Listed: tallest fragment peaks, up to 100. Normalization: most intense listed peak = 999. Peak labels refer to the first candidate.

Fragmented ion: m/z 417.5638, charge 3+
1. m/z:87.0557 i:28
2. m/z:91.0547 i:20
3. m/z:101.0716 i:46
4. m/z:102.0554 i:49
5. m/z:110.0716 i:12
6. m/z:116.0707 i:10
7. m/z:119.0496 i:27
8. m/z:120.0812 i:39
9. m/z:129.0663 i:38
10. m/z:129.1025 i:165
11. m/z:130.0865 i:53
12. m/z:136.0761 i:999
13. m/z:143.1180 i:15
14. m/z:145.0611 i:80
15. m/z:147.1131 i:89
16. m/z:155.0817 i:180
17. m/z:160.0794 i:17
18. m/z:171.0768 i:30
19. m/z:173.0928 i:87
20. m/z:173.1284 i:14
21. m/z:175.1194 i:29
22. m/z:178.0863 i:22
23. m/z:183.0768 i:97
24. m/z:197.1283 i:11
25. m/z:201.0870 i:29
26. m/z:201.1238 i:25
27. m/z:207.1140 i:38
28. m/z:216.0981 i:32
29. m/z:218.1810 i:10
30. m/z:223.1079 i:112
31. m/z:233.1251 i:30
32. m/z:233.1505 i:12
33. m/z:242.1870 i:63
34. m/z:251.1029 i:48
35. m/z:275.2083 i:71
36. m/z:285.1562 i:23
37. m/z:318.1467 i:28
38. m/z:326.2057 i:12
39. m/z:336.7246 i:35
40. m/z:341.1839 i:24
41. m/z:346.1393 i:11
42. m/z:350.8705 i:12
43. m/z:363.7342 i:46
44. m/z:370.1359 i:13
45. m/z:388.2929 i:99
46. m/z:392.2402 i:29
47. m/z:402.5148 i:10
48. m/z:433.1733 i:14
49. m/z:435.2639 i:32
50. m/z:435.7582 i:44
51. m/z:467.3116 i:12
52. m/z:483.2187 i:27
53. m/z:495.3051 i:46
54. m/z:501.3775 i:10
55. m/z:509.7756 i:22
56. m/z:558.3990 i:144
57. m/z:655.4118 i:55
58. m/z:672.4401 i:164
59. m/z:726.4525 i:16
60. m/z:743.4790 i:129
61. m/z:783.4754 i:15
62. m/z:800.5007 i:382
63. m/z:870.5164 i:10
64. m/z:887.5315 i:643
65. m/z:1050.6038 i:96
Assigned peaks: 147.1131: y1; 275.2083: y2; 388.2929: y3; 501.3775: y4; 558.3990: y5; 672.4401: y6; 336.7246: y6^2; 743.4790: y7; 800.5007: y8; 887.5315: y9; 1050.6038: y10; 350.8705: y10^3; 201.0870: b2; 129.1025: y1-18; 130.0865: y1-17; 655.4118: y6-17; 726.4525: y7-17; 363.7342: y7-17^2; 783.4754: y8-17; 392.2402: y8-17^2; 435.2639: y9-18^2; 435.7582: y9-17^2; 183.0768: b2-18; 346.1393: b3-18; 433.1733: b4-18; 102.0554: a1; 173.0928: a2; 101.0716: internal-GA-28; 129.0663: internal-GA; 145.0611: internal-SG; 216.0981: internal-SGA; 223.1079: internal-YS-28; 242.1870: internal-LK; 251.1029: internal-YS; 285.1562: internal-NGI; 87.0557: imm. N; 136.0761: imm. Y
Top hit: EAYSGANGILKK (99%)
PTMs: none | Molecular formula: C55H91N15O18 | Explained intensity: 85% | Protein match: 3-hydroxyisobutyrate dehydrogenase, mitochondrial (HIBADH, P31937) | Organism: Homo sapiens | Residues the ladder does not order: E1-A2

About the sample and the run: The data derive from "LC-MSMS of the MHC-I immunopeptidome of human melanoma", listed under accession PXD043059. The sample analysed here came from Homo sapiens. Experimental condition: extract: MHC class I immunoprecipitated peptides. Sample preparation did not include digestion with a protease. Measurements were performed with orbitrap as the instrument.